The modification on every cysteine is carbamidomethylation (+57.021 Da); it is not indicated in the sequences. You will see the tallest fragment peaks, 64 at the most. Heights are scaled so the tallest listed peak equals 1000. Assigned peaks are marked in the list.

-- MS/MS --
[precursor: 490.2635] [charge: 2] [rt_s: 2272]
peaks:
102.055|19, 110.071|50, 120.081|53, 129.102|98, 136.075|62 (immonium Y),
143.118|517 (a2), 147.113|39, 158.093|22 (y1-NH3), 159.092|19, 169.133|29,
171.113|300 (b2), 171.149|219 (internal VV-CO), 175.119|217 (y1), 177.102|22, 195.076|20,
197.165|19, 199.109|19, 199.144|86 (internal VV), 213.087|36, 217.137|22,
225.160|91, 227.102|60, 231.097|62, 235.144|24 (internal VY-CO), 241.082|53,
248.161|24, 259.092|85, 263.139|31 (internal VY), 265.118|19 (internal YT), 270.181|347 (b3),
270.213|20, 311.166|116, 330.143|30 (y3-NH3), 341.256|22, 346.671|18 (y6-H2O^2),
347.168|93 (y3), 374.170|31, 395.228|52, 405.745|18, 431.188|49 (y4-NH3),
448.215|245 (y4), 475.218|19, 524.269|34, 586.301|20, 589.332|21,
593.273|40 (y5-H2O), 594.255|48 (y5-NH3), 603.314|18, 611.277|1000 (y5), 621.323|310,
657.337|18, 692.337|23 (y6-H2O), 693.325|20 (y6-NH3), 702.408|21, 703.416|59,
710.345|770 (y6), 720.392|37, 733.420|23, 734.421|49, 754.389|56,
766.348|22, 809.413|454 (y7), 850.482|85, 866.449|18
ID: GIVVYTGDR [secure, 99%]
Modified residues: none; Calculated monoisotopic mass: 978.5134 Da; Bonds covered: 6 of 8; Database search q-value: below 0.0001; Organism: Homo sapiens; Observed mass: 978.512 Da

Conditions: The sample was prepared from Homo sapiens. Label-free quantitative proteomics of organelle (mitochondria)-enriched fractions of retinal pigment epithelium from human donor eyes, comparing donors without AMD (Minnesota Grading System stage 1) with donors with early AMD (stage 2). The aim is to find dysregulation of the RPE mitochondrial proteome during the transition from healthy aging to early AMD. Sample conditions: material: retinal pigment epithelium, organelle-enriched fraction; clinical group: early AMD (Minnesota Grading System stage 2). Proteins were digested with trypsin. Spectrometer: Orbitrap Fusion Lumos.